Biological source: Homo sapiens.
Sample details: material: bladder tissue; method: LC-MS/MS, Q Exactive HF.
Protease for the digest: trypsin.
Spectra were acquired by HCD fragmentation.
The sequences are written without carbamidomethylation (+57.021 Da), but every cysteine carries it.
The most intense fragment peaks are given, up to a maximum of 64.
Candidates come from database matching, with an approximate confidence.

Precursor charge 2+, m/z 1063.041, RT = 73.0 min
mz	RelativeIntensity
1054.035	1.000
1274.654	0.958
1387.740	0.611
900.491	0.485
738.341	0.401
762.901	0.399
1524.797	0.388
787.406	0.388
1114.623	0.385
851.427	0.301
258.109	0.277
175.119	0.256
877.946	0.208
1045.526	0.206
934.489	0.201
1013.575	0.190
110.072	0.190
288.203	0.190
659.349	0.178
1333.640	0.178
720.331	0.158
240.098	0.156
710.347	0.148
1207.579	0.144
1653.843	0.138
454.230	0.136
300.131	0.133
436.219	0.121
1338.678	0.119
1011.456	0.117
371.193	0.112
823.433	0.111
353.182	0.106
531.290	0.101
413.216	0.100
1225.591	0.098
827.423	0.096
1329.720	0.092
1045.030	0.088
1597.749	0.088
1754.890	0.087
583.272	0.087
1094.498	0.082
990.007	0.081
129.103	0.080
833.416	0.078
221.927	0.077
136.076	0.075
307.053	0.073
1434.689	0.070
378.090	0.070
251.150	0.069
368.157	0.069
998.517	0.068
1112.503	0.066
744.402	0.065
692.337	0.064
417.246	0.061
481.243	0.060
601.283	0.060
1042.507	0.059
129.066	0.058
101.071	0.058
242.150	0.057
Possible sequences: {"EQLTEHLCTIIQQNELR": "99%"}
PTMs: only the fixed ones; Molecular formula: C89H149N27O31S; Calculated monoisotopic mass: 2124.0634 Da; Intensity explained: 85%; Organism: Homo sapiens; Precursor neutral mass: 2124.067 Da
Annotation:
175.119  y1
288.203  y2
417.246  y3
531.290  y4
659.349  y5
787.406  y6
900.491  y7
1013.575  y8
1114.623  y9
1274.654  y10
1387.740  y11
1524.797  y12
762.901  y12^2
1653.843  y13
827.423  y13^2
1754.890  y14
877.946  y14^2
934.489  y15^2
998.517  y16^2
258.109  b2
371.193  b3
601.283  b5
738.341  b6
851.427  b7
1011.456  b8
1112.503  b9
1225.591  b10
1338.678  b11
990.007  y16-NH3^2
240.098  b2-H2O
353.182  b3-H2O
454.230  b4-H2O
583.272  b5-H2O
720.331  b6-H2O
833.416  b7-H2O
1094.498  b9-H2O
1207.579  b10-H2O
710.347  a6
823.433  a7
1054.035  parent-H2O^2
242.150  internal QL
251.150  internal HL
368.157  internal TEH
481.243  internal LTEH
101.071  immonium Q
110.072  immonium H